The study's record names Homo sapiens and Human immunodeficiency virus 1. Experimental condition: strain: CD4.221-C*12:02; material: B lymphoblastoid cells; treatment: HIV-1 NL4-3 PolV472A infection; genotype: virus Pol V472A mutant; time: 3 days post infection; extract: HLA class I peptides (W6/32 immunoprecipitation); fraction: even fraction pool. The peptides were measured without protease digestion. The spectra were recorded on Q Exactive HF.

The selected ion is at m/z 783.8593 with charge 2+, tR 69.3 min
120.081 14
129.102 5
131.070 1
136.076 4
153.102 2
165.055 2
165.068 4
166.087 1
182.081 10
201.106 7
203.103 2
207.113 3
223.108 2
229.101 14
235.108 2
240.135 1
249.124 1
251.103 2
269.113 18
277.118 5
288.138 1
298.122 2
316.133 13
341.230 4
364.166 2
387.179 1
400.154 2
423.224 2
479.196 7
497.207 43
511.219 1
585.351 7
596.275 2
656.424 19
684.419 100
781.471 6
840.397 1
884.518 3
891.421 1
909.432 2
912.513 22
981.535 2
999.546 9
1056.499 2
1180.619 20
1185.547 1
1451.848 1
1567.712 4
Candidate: FSFEFTEQQKEF [90%]
PTMs: none | Elemental formula: C74H99N15O23 | Calculated mass: 1565.7038 Da | Precursor mass error: +0.1 ppm | Explained intensity: 10% | From protein: Medium-chain specific acyl-CoA dehydrogenase, mitochondrial (ACADM, P11310) | Location: 37-48 | Species: Homo sapiens | Residues whose order the peaks leave open: F1-S2, T6-Q9, K10-E11
Annotation: 120.081 imm(F), 277.118 y2-18, 207.113 a2, 235.108 b2, 1056.499 y8, 364.166 b3-18, 909.432 y7, 423.224 y3, 511.219 b4, 891.421 y7-18, 166.087 y1, 1185.547 y9